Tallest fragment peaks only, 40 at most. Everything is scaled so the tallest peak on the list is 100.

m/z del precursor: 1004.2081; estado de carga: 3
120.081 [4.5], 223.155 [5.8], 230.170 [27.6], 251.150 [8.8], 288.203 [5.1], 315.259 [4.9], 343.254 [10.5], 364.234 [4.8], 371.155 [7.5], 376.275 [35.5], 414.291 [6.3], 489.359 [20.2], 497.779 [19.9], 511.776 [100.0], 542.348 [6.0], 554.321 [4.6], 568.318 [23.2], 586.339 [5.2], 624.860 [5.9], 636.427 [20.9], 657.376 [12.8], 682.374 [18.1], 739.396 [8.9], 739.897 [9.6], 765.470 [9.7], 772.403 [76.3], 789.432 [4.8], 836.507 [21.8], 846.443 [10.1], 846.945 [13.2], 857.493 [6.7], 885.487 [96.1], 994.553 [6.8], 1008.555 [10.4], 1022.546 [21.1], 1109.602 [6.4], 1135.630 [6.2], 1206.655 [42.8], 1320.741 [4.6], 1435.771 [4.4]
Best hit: [TMT6plex]-LAQDDLHIIDNVDIPTGDAEFLK[TMT6plex]
Confidence: very high, 99%
PTMs: a TMT 6/10/11-plex tag on the N-terminus and a TMT 6/10/11-plex tag on K23
Calculated mass: 3009.6065 Da
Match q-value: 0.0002
From protein: Large ribosomal subunit protein uL4m (mRpL4, Q9V3D0)
Protein's organism: Drosophila melanogaster
Peak assignments: 376.28 is y1+; 489.36 is y2+; 636.43 is y3+; 765.47 is y4+; 836.51 is y5+; 1008.56 is y7+; 1109.60 is y8+; 1206.66 is y9+; 343.25 is b1+; 414.29 is b2+; 542.35 is b3+; 657.38 is b4+; 772.40 is b5+; 885.49 is b6+; 1022.55 is b7+; 511.78 is b7++; 1135.63 is b8+; 568.32 is b8++; 624.86 is b9++; 682.37 is b10++; 739.40 is b11++; 846.44 is b13++; 315.26 is a1+; 857.49 is a6+; 994.55 is a7+; 223.16 is int(LH-CO); 251.15 is int(LH); 364.23 is int(LHI); 371.16 is int(PTGD); 120.08 is imm. F; 230.17 is whole tag; 739.90 is b11++ iso1; 846.95 is b13++ iso1

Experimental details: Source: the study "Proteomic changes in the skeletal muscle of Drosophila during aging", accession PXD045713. This sample is of Drosophila melanogaster origin. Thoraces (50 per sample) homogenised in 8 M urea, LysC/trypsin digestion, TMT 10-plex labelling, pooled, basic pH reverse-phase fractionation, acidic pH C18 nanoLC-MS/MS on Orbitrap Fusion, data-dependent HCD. Sample details: run type: fraction series; strain: w1118; material: thorax (skeletal muscle), male; mixed conditions: age 1 week and 8 weeks; fraction: 12. Protease: trypsin. Instrument and fragmentation method: Orbitrap Fusion, HCD.